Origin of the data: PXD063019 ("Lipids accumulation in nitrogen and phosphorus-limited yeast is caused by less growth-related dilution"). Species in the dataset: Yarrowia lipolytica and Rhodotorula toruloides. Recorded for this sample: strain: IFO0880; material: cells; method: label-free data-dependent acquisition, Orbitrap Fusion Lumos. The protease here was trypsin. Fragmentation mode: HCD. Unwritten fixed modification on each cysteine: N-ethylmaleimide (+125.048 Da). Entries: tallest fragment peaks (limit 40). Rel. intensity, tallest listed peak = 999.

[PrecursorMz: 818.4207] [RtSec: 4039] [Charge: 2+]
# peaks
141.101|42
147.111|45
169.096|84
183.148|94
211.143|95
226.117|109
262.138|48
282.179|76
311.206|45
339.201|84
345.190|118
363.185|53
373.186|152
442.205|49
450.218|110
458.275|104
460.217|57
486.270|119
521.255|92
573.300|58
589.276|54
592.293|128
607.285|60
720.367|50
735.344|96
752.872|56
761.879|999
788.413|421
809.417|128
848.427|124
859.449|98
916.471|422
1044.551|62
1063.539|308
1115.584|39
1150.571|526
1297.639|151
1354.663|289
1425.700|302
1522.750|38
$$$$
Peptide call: IPAGFSFGAPVAASTDK (prob. 99%)
Modified residues: none; Molecular formula: C75H114N18O23; Monoisotopic mass: 1634.8304 Da; Share of listed intensity explained: 95%; Cleavages seen: 15 of 16; Protein: Uncharacterized protein (FGENESH: predicted gene_5.73, A0A0K3CDJ5); Location: 798-814; Organism: Rhodotorula toruloides; Order taken from the database: P10-V11
What each peak is: 141.101 int PA-CO; 147.111 y1; 169.096 int PA; 183.148 a2; 211.143 b2; 226.117 int PAG; 262.138 y2; 282.179 b3; 311.206 a4; 339.201 b4; 363.185 y3; 373.186 int PAGF; 450.218 y4; 458.275 a5; 460.217 int PAGFS; 486.270 b5; 521.255 y5; 573.300 b6; 592.293 y6; 607.285 int PAGFSF; 720.367 b7; 752.872 y16-H2O++; 761.879 y16++; 788.413 y8; 809.417 prec-H2O++; 848.427 b9; 859.449 y9; 916.471 y10; 1044.551 b11; 1063.539 y11; 1115.584 b12; 1150.571 y12; 1297.639 y13; 1354.663 y14; 1425.700 y15; 1522.750 y16